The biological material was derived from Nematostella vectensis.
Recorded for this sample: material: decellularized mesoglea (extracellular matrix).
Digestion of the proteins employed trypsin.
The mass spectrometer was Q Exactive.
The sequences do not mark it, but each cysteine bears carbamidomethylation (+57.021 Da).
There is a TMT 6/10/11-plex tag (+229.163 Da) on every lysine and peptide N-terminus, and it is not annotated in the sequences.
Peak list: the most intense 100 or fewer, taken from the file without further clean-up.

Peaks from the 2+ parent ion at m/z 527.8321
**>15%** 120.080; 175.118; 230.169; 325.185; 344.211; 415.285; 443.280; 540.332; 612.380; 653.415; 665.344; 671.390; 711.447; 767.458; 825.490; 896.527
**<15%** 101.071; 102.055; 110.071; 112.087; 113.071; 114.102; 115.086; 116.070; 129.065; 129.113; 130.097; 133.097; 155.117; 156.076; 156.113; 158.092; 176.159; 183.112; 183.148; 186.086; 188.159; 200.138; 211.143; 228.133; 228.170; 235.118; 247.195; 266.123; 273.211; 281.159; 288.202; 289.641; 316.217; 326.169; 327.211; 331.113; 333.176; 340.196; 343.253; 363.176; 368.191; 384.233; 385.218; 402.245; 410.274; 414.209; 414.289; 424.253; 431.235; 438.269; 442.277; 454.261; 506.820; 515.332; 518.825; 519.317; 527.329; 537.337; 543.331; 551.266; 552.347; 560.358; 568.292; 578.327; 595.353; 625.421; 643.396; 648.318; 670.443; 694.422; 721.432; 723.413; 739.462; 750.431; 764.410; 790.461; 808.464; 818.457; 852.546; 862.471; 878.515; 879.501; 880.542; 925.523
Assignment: NVPINIR
Reliability: firm, 99%
Modifications: only the fixed ones
Error: -0.1 ppm
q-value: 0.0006
Organism: Nematostella vectensis
Order taken from the database: none
Fragment annotation:
ion	m/z
y1 +R	175.118
y2 +I	288.202
y3 +N	402.245
y4 +I	515.332
y5 +P	612.380
y6 +V	711.447
b1 +N	344.211
b2 +V	443.280
b3 +P	540.332
b4 +I	653.415
b5 +N	767.458
b6 +I	880.542
y1-NH3	158.092
y3-H2O	384.233
y3-NH3	385.218
y5-NH3	595.353
y6-NH3	694.422
b5-NH3	750.431
a1	316.217
a2	415.285
a4	625.421
a5	739.462
a6	852.546
parent-H2O^2+	518.825
parent-NH3^2+	519.317
internal PI-CO	183.148
internal IN-CO	200.138
internal PI	211.143
internal IN	228.133
internal PIN	325.185
internal VPIN	424.253
internal PINI	438.269
imm. R-NH3	112.087
imm. R	129.113
tag ion	230.169